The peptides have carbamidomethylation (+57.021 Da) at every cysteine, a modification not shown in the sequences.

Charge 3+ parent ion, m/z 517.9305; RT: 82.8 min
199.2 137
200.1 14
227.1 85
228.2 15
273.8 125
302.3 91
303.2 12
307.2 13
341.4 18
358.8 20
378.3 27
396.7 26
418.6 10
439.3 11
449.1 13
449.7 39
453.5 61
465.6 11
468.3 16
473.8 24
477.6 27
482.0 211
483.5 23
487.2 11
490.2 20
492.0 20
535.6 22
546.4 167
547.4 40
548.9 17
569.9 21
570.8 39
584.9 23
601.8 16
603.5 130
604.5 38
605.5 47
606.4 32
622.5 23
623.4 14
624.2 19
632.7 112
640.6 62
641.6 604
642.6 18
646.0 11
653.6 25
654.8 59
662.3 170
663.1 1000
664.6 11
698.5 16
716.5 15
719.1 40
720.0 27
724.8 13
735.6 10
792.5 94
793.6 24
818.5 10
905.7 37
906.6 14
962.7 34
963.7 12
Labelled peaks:
y3+ 378.3
y5+ 546.4
y5++ 273.8
y6+ 603.5
y6++ 302.3
y10++ 535.6
y11++ 570.8
y13++ 663.1
b2+ 227.1
b5+ 483.5
b6+ 622.5
a2+ 199.2
y5+ 13C 547.4
y6+ 13C 604.5
Possible identities:
#1 LINAADLTLGPAACK + an aluminium ion in place of three protons (+23.958 Da) (site open): 90%
Protein match: Zona pellucida sperm-binding protein 3 (ZP3, P79762); Location: 77-91; Protein's organism: Gallus gallus

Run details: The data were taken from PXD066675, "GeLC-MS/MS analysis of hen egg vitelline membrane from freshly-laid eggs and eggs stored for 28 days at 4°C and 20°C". The sample originates from Gallus gallus. The study asks how the proteome of the hen egg vitelline membrane changes during 28 days of egg storage at 4 °C and at 20 °C. Membranes from freshly laid eggs and from stored eggs were pooled (six pools of four eggs per condition) and analysed by label-free GeLC-MS/MS in technical triplicate. Sample conditions: strain: Lohmann Tradition laying hens; material: egg vitelline membrane; time: 28 days storage; treatment: storage at 20 °C. Digestion enzyme: trypsin. Spectra from LTQ Orbitrap Velos. Low-resolution MS/MS; allow 0.5 m/z on fragment masses.